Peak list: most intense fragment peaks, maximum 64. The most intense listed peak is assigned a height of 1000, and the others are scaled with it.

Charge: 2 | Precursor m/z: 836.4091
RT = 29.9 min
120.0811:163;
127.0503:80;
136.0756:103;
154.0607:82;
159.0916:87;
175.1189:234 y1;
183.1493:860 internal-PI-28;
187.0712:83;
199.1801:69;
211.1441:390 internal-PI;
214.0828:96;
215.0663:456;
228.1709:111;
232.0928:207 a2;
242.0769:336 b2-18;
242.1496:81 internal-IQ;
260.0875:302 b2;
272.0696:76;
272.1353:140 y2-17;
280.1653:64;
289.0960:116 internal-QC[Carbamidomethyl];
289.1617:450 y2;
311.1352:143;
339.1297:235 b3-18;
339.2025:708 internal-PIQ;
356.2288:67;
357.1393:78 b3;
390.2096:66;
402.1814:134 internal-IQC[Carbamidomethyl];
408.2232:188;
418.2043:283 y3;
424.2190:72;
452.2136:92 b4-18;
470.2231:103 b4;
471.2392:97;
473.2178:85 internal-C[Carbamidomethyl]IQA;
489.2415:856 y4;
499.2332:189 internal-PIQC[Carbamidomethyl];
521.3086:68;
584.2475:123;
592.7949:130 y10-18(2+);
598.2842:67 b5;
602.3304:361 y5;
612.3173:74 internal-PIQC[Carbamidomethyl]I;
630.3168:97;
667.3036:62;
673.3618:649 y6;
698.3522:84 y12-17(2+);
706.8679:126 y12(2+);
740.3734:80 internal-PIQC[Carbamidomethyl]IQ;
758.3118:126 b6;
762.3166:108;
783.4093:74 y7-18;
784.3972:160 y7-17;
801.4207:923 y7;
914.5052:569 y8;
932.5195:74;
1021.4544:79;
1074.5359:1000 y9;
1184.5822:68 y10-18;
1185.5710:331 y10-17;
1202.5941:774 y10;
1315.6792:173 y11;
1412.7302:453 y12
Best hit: [Carbamidomethyl]-DSPIQC[Carbamidomethyl]IQAIAENR [0.65]; alternatively D[Carbamidomethyl]SPIQC[Carbamidomethyl]IQAIAENR [0.05]
Precursor neutral mass: 1670.804 Da

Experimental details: Source species: Homo sapiens. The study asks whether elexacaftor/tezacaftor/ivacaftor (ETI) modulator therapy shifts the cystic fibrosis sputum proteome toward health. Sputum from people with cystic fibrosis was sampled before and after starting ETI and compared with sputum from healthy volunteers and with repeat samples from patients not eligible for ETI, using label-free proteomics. The enzyme used for digestion was trypsin. Spectra were acquired on Q Exactive HF.